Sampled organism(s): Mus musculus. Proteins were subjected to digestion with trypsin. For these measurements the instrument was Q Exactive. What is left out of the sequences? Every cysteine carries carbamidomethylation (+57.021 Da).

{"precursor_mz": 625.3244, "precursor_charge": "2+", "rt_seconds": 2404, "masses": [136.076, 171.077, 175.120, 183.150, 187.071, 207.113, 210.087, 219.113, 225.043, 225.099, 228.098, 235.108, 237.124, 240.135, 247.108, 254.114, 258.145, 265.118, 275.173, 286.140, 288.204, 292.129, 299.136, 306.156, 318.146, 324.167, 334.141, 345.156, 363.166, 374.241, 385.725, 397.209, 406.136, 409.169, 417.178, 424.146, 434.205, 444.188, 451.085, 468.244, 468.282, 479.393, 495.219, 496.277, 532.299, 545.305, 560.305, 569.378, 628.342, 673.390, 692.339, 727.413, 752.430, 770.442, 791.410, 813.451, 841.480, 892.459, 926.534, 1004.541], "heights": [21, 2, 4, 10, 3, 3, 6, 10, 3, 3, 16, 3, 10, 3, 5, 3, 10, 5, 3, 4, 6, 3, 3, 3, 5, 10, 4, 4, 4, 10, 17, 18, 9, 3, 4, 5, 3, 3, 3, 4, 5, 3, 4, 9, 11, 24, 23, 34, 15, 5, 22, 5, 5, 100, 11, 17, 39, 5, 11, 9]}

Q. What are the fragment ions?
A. 770.442 y7, 841.480 y8, 560.305 y5, 136.076 imm(Y), 397.209 int. PIGE, 385.725 y7++, 228.098 b3-H2O, 237.124 int. TY-CO, 258.145 y2-NH3, 374.241 y3, 1004.541 y9, 496.277 int. PIGEV, 752.430 y7-H2O, 673.390 y6, 265.118 int. TY, 247.108 int. TY-H2O, 286.140 int. GEV, 235.108 int. YA, 409.169 b4, 187.071 int. GE, 207.113 int. YA-CO, 275.173 y2

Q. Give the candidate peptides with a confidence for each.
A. GSTYAPIGEVQK - 0.99

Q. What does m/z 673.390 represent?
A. The signal at m/z 673.390 is annotated y6: the last 6 residues (IGEVQK), charge 1+.